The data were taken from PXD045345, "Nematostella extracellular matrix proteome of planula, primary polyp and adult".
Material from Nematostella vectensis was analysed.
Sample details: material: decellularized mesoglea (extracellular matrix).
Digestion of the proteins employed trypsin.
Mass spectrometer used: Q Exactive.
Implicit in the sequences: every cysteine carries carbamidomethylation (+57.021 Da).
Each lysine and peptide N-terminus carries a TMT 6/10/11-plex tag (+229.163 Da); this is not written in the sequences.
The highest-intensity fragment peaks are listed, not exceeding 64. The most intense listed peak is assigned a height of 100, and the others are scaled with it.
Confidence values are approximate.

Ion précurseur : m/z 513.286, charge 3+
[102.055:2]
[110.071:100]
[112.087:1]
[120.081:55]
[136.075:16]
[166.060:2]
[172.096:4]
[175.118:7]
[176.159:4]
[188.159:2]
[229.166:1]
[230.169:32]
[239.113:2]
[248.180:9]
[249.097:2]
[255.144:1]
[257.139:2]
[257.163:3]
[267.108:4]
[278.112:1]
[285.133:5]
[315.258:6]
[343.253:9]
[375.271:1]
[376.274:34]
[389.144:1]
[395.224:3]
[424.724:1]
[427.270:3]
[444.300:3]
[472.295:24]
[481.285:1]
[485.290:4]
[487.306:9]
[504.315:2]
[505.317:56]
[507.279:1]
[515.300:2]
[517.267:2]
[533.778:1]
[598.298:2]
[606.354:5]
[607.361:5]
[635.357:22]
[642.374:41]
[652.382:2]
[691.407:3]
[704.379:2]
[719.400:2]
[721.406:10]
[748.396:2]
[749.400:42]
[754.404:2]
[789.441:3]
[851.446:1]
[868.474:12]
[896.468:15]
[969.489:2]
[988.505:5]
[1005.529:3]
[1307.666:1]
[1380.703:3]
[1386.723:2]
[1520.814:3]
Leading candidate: IEYNFHEK (confident, 99%)
Matched intensity: 86%
Cleavages seen: 7 of 7
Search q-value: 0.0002
Taxon: Nematostella vectensis
Order not shown by the fragments: none
Annotation:
102.055  imm E
110.071  imm H
120.081  imm F
136.075  imm Y
230.169  tag ion
239.113  int. HE-CO
249.097  int. HE-H2O
257.139  int. FH-CO
267.108  int. HE
278.112  int. YN
285.133  int. FH
315.258  a1+
343.253  b1+
376.274  y1+
395.224  y4++
444.300  a2+
472.295  b2+
487.306  y2-H2O+
505.317  y2+
507.279  precursor-H2O+++
517.267  b6++
533.778  y6++
598.298  y7++
607.361  a3+
635.357  b3+
642.374  y3+
721.406  a4+
749.400  b4+
789.441  y4+
868.474  a5+
896.468  b5+